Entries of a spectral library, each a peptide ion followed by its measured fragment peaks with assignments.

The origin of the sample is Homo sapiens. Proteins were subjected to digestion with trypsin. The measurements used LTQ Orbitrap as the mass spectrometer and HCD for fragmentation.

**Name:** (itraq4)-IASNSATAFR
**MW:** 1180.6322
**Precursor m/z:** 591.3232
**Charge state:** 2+
peak,Product m/z,int,Ion
1,100.084,0.10,
2,101.088,0.27,
3,103.054,0.22,
4,110.071,0.22,
5,112.087,0.15,immonium R-NH3
6,120.081,0.66,immonium F
7,130.097,0.09,
8,136.075,0.13,
9,141.101,0.10,
10,145.107,0.55,intact tag
11,145.113,0.13,
12,148.075,0.11,
13,155.080,0.12,
14,158.092,0.33,y1-NH3
15,159.075,0.08,AS internal
16,167.093,0.34,
17,175.119,0.45,y1
18,190.097,0.27,
19,193.096,0.09,
20,195.076,0.08,
21,228.181,0.08,
22,230.197,0.10,a1
23,258.193,0.19,b1
24,273.119,0.08,ASN internal
25,290.145,0.21,
26,291.215,0.53,
27,305.159,0.10,y2-NH3
28,322.186,0.08,y2
29,348.236,0.15,
30,386.254,0.08,
31,388.268,0.26,a3
32,393.223,0.14,y3
33,398.252,0.29,b3-H2O
34,402.244,0.11,
35,405.259,0.19,
36,416.261,0.12,b3
37,457.522,0.09,
38,468.775,0.11,
39,476.208,0.16,
40,476.294,0.08,
41,477.246,0.08,y4-NH3
42,494.270,0.25,y4
43,502.312,0.31,a4
44,512.295,0.14,b4-H2O
45,530.305,0.36,b4
46,565.309,0.28,y5
47,577.593,0.10,
48,582.317,0.20,p-H2O^2
49,583.312,0.20,
50,599.326,0.19,b5-H2O
51,613.342,0.08,
52,617.336,0.24,b5
53,652.341,0.47,y6
54,670.367,0.17,b6-H2O
55,684.778,0.09,
56,685.280,0.18,
57,688.373,0.14,b6
58,733.322,0.09,
59,749.358,0.09,y7-NH3
60,766.383,0.36,y7
61,771.409,0.15,b7-H2O
62,853.415,0.44,y8
63,924.452,1.00,y9
64,1037.536,0.56,
ID confidence: 99%

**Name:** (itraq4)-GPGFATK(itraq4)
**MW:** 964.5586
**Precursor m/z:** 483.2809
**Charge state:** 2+
peak,Product m/z,int,Ion
1,100.084,0.06,
2,101.088,0.27,
3,103.054,0.05,
4,110.071,0.04,
5,120.081,0.13,immonium F
6,127.087,0.05,PG-CO internal
7,132.081,0.06,
8,136.076,0.05,
9,145.108,0.27,intact tag
10,145.114,0.04,
11,155.081,0.12,PG internal
12,158.092,0.05,
13,174.135,0.16,a1
14,175.119,0.08,
15,202.130,0.20,b1
16,228.184,0.04,
17,246.157,0.04,
18,246.193,0.09,
19,274.155,0.06,
20,274.189,0.04,y1-NH3
21,288.203,0.05,
22,291.215,0.99,y1
23,301.201,0.05,
24,302.149,0.04,PGF internal
25,348.237,0.09,
26,356.206,0.23,b3
27,362.253,0.05,
28,374.253,0.09,y2-H2O
29,378.248,0.05,
30,382.724,0.05,y6^2
31,384.237,0.06,
32,388.268,0.05,
33,390.284,0.04,
34,392.263,1.00,y2
35,393.716,0.06,
36,402.250,0.07,
37,404.299,0.05,
38,405.257,0.06,
39,416.225,0.05,
40,438.287,0.05,
41,440.555,0.04,
42,445.290,0.10,y3-H2O
43,451.291,0.32,
44,461.277,0.07,
45,463.300,0.87,y3
46,473.285,0.08,
47,474.281,0.18,p-H2O^2
48,475.279,0.42,a4
49,492.336,0.05,
50,503.274,0.24,b4
51,563.374,0.04,
52,574.311,0.13,b5
53,586.293,0.04,
54,593.381,0.04,
55,610.369,0.28,y4
56,657.345,0.04,b6-H2O
57,667.391,0.35,y5
58,675.357,0.04,b6
59,692.455,0.06,
60,693.370,0.07,
61,746.433,0.06,y6-H2O
62,764.443,0.65,y6
63,803.455,0.09,
64,821.464,0.91,
ID confidence: 90%

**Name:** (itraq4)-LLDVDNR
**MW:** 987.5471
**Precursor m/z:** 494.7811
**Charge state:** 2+
peak,Product m/z,int,Ion
1,101.088,0.18,
2,103.054,0.08,
3,112.087,0.07,immonium R-NH3
4,120.081,0.09,
5,136.076,0.09,
6,141.102,0.10,
7,143.081,0.15,
8,145.108,0.38,intact tag
9,158.092,0.15,y1-NH3
10,171.076,0.21,
11,175.119,0.26,y1
12,211.108,0.09,
13,213.087,0.11,
14,246.194,0.09,
15,255.109,0.15,
16,268.128,0.16,
17,272.135,0.75,y2-NH3
18,289.162,0.84,y2
19,291.215,1.00,
20,319.173,0.11,
21,344.207,0.11,
22,348.237,0.12,
23,362.252,0.10,
24,373.219,0.08,
25,378.248,0.08,
26,388.267,0.08,
27,402.247,0.32,
28,404.298,0.08,
29,416.226,0.09,
30,419.274,0.10,
31,420.259,0.09,
32,437.267,0.10,
33,438.283,0.12,
34,441.259,0.09,
35,454.282,0.28,
36,469.253,0.68,
37,472.289,0.08,
38,484.593,0.20,
39,484.928,0.24,
40,485.261,0.14,
41,486.305,0.53,b3
42,488.247,0.11,
43,488.927,0.07,
44,503.257,0.27,y4
45,505.233,0.09,
46,516.254,0.09,
47,516.329,0.07,
48,525.315,0.25,
49,530.307,0.08,
50,545.270,0.07,
51,573.336,0.09,
52,585.372,0.09,b4
53,618.284,0.59,y5
54,624.384,0.07,
55,682.425,0.37,
56,683.381,0.09,
57,697.348,0.08,
58,700.400,0.41,b5
59,715.341,0.08,
60,729.319,0.07,
61,731.369,0.21,y6
62,747.328,0.08,
63,754.368,0.15,
64,844.452,0.18,
ID confidence: 99%

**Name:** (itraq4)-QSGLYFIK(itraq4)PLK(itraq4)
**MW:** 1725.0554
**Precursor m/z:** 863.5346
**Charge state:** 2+
peak,Product m/z,int,Ion
1,101.087,0.03,
2,120.080,0.02,immonium F
3,136.075,0.05,immonium Y
4,145.109,0.33,intact tag
5,162.135,0.11,
6,163.119,0.02,
7,228.182,0.03,
8,230.198,0.02,
9,245.172,0.04,a1
10,246.193,0.05,
11,273.168,0.10,b1
12,273.204,0.02,y1-H2O
13,274.187,0.03,y1-NH3
14,291.214,0.54,y1
15,301.198,0.08,
16,342.262,0.02,K(itraq4)P-CO internal
17,360.198,0.03,b2
18,369.264,0.01,
19,370.257,0.06,K(itraq4)P internal
20,386.287,0.04,y2-H2O
21,387.208,0.02,
22,389.224,0.01,a3
23,399.209,0.04,b3-H2O
24,400.193,0.01,b3-NH3
25,404.298,0.14,y2
26,414.283,0.10,
27,417.220,0.22,b3
28,422.321,0.02,
29,428.447,0.02,
30,428.487,0.01,
31,449.373,0.02,
32,449.818,0.01,
33,465.330,0.04,
34,474.039,0.01,
35,483.341,0.07,y3-H2O
36,485.282,0.03,
37,500.348,0.01,
38,501.351,1.00,y3
39,502.309,0.28,a4
40,517.351,0.02,y6^2
41,530.305,0.30,b4
42,533.356,0.03,FIK(itraq4) internal
43,561.349,0.02,
44,598.884,0.02,y7^2
45,599.368,0.01,
46,604.851,0.02,b8-NH3^2
47,613.362,0.06,b8^2
48,629.443,0.03,
49,665.371,0.09,a5
50,693.367,0.20,b5
51,696.417,0.06,YFIK(itraq4) internal
52,702.491,0.01,
53,713.636,0.02,
54,714.941,0.01,
55,773.548,0.21,y4
56,812.436,0.01,a6
57,840.439,0.05,b6
58,856.023,0.01,
59,949.469,0.01,
60,953.533,0.02,
61,1033.696,0.02,y6
62,1049.369,0.01,
63,1315.115,0.02,
64,1656.750,0.01,
ID confidence: 99%

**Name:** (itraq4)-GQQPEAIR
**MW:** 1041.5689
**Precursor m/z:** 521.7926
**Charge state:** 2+
peak,Product m/z,int,Ion
1,101.088,0.10,
2,110.071,0.06,
3,112.087,0.06,immonium R-NH3
4,127.086,0.04,
5,130.097,0.06,
6,141.102,0.07,
7,143.081,0.05,
8,145.108,0.12,intact tag
9,145.113,0.04,
10,155.081,0.05,
11,158.092,0.11,y1-NH3
12,171.076,0.05,
13,174.139,0.08,a1
14,175.119,0.30,y1
15,199.108,0.05,PE-CO internal
16,202.133,0.11,b1
17,219.160,0.04,
18,226.118,0.05,QP internal
19,227.103,0.09,PE internal
20,259.151,0.04,
21,291.214,0.18,
22,298.140,0.05,PEA internal
23,302.198,0.09,a2
24,324.203,0.04,
25,330.192,0.21,b2
26,347.218,0.23,
27,348.238,0.10,
28,358.209,0.06,
29,359.240,0.38,y3
30,362.252,0.04,
31,368.205,0.04,
32,378.246,0.12,
33,388.270,0.06,
34,401.226,0.04,
35,425.226,0.08,
36,430.255,0.21,a3
37,441.223,0.07,b3-NH3
38,443.236,0.10,
39,445.217,0.07,
40,457.251,0.10,
41,458.251,1.00,b3
42,488.283,0.05,y4
43,499.755,0.08,
44,512.789,0.09,p-H2O^2
45,513.281,0.32,p-NH3^2
46,542.305,0.06,
47,555.309,0.04,b4
48,568.309,0.08,y5-NH3
49,585.335,0.79,y5
50,598.368,0.08,
51,625.332,0.06,
52,635.348,0.07,
53,669.352,0.04,
54,684.345,0.22,b5
55,695.376,0.04,y6-H2O
56,696.368,0.11,y6-NH3
57,713.394,0.19,y6
58,755.381,0.22,b6
59,783.441,0.05,
60,824.429,0.04,y7-NH3
61,841.454,0.11,y7
62,868.467,0.04,b7
63,881.447,0.06,
64,898.476,0.49,
ID confidence: 99%